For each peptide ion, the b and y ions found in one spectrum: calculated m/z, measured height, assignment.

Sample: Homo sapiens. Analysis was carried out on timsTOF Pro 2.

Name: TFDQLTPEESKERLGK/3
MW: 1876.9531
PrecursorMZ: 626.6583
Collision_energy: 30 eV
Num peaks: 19
249.123 16 b2+
364.150 10 b3+
409.248 21 y7++
473.769 28 y8++
492.209 19 b4+
538.291 15 y9++
586.817 55 y10++
602.362 22 y5+
605.293 13 b5+
637.341 36 y11++
693.883 54 y12++
706.341 12 b6+
757.912 21 y13++
815.426 100 y14++
888.960 16 y15++
946.532 9 y8+
1075.574 12 y9+
1172.627 20 y10+
1273.675 21 y11+

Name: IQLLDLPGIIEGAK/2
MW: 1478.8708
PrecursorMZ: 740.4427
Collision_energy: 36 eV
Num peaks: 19
242.150 25 b2+
275.171 20 y3+
355.234 37 b3+
404.214 11 y4+
468.318 28 b4+
517.298 14 y5+
583.345 23 b5+
630.382 19 y6+
687.404 30 y7+
696.429 20 b6+
784.456 100 y8+
793.482 12 b7+
850.503 10 b8+
897.540 17 y9+
963.587 8 b9+
1012.567 56 y10+
1076.671 14 b10+
1125.651 27 y11+
1238.735 19 y12+

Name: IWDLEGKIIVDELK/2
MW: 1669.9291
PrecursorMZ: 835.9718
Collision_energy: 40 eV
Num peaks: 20
300.171 66 b2+
389.239 52 y3+
415.198 63 b3+
504.266 77 y4+
528.282 35 b4+
603.335 100 y5+
657.324 24 b5+
714.346 34 b6+
716.419 27 y6+
829.503 61 y7+
842.441 57 b7+
955.525 38 b8+
1014.619 34 y9+
1068.609 43 b9+
1143.662 75 y10+
1167.677 25 b10+
1256.746 36 y11+
1282.704 46 b11+
1371.773 33 y12+
1411.747 45 b12+

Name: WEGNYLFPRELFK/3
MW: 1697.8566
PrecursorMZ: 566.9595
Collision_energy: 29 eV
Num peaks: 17
294.181 45 y2+
316.129 46 b2+
395.235 51 y6++
468.769 56 y7++
525.311 100 y8++
606.842 94 y9++
650.257 68 b5+
663.864 80 y10++
692.375 63 y11++
692.409 27 y5+
756.896 99 y12++
776.883 59 b12++
789.462 68 y6+
936.530 44 y7+
1049.614 32 y8+
1212.678 47 y9+
1326.720 6 y10+

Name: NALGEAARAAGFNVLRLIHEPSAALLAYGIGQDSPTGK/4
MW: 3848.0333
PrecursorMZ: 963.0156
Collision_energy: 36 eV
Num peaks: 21
402.235 35 y4+
489.267 56 y5+
561.775 89 y11++
604.294 44 y6+
653.836 60 y13++
732.352 71 y7+
789.374 66 y8+
873.457 65 y18++
902.458 19 y9+
937.978 66 y19++
959.479 100 y10+
1006.508 22 y20++
1052.574 28 b20++
1063.050 89 y21++
1122.543 49 y11+
1193.580 81 y12+
1272.196 59 b25++
1306.664 84 y13+
1364.256 42 b27++
1419.748 30 y14+
1490.785 6 y15+

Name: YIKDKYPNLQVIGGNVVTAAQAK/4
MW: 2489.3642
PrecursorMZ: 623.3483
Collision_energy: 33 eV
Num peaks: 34
218.150 10 y2+
277.155 28 b2+
344.703 9 y7++
346.208 23 y3+
405.250 7 b3+
417.246 11 y4+
488.283 23 y5+
520.277 7 b4+
589.330 100 y6+
632.340 17 b10++
648.372 6 b5+
681.874 44 b11++
688.399 43 y7+
738.417 22 b12++
766.927 2 b13++
787.467 8 y8+
795.438 12 b14++
811.435 9 b6+
840.476 3 y17++
852.459 37 b15++
901.510 14 y9+
901.994 20 b16++
908.488 3 b7+
951.528 11 b17++
958.532 5 y10+
1015.553 6 y11+
1022.531 7 b8+
1107.616 5 y21++
1135.615 1 b9+
1172.637 4 b22++
1263.673 4 b10+
1362.742 8 b11+
1475.826 4 b12+
1532.847 6 b13+

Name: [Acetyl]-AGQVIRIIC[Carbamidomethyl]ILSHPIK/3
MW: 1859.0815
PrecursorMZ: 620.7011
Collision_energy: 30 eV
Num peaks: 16
357.250 77 y3+
404.258 100 y7++
447.282 83 b8++
540.815 60 y9++
581.341 44 y5+
694.425 97 y6+
780.473 99 b7+
781.484 38 y13++
807.509 53 y7+
857.495 22 b15++
893.557 47 b8+
967.539 50 y8+
1053.587 51 b9+
1080.623 55 y9+
1166.671 39 b10+
1366.787 69 b12+

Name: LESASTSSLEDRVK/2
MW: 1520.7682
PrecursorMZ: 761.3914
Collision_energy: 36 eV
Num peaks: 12
401.203 83 b4+
517.309 62 y4+
759.436 10 y6+
763.347 51 b8+
846.468 39 y7+
933.500 62 y8+
1034.548 100 y9+
1121.580 81 y10+
1192.617 32 y11+
1279.649 50 y12+
1375.670 76 b13+
1408.691 29 y13+